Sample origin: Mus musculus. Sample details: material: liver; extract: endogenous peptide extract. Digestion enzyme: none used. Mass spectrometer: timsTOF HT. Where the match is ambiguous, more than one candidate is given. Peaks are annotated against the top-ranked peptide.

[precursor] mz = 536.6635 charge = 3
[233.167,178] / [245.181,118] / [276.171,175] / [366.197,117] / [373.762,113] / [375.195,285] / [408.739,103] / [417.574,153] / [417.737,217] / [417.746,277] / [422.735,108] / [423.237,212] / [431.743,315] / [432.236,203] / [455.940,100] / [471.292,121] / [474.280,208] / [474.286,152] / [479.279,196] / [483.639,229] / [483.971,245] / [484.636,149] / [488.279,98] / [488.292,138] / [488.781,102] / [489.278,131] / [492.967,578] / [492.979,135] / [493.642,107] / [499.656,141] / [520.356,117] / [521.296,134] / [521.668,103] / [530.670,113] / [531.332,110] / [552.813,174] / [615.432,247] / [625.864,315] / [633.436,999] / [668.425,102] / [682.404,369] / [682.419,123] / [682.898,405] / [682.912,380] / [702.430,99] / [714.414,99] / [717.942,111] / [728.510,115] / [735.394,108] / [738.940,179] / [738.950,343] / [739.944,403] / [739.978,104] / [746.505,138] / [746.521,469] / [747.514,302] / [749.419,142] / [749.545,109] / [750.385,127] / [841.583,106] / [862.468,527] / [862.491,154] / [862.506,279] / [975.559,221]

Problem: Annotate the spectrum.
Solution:
633.436  y5+
746.521  y6+ +L
373.762  y6++
471.292  b4+
375.195  b6++ +YD
862.468  b7+ +L
431.743  b7++
975.559  b8+ +L
488.279  b8++
625.864  b10++ +FK
682.404  b11++ +L
738.940  b12++ +L
738.950  y12-H2O++
422.735  b7-H2O++
479.279  b8-H2O++
552.813  b9-H2O++
530.670  precursor-H2O+++
488.781  b8++ iso1

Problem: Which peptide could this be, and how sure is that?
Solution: (ac)-AKKTYDLLFKLLL 0.99